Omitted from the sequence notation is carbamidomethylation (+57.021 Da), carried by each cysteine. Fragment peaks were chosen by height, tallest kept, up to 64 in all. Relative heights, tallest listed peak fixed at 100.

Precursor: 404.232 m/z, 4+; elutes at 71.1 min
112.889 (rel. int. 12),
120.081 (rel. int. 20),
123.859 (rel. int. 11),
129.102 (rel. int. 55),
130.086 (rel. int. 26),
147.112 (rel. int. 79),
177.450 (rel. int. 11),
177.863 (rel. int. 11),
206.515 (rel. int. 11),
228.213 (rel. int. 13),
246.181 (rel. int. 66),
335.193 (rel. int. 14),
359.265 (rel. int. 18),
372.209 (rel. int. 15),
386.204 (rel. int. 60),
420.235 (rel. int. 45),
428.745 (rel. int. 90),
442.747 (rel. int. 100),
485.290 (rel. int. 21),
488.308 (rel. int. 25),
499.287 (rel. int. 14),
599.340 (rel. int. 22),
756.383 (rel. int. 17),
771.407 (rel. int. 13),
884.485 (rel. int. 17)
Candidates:
1. KLERDELIEELVK	0.99
Formula: C71H124N18O24; Theoretical neutral mass: 1612.9036 Da; Share of listed intensity explained: 65%; Bonds covered: 8 of 12; From protein: UPF0297 protein YrzL (yrzL, Q7WY61); Position in protein: 67-79; Neutral mass: 1612.899 Da; Order not shown by the fragments: L2-E6
Ion assignments: 147.112: y1, 246.181: y2, 359.265: y3, 488.308: y4, 372.209: y12(4+), 771.407: b6, 386.204: b6(2+), 884.485: b7, 442.747: b7(2+), 499.287: b8(2+), 129.102: y1-H2O, 130.086: y1-NH3, 599.340: y5-H2O

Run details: Species in the dataset: Escherichia coli and Bacillus subtilis subsp. subtilis 6051-HGW. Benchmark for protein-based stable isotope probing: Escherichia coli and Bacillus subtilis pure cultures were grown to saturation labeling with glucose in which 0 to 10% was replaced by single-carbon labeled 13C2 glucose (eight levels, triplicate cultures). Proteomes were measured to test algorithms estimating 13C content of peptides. Conditions of this sample: strain: ATCC 6051; material: cells; medium: Bacillus minimal medium with glucose; treatment: glucose-2-13C labeling; dose: 0% 13C2 glucose (natural abundance). Digestion was done with trypsin. The instrument was Q Exactive Plus, and the fragmentation method was HCD.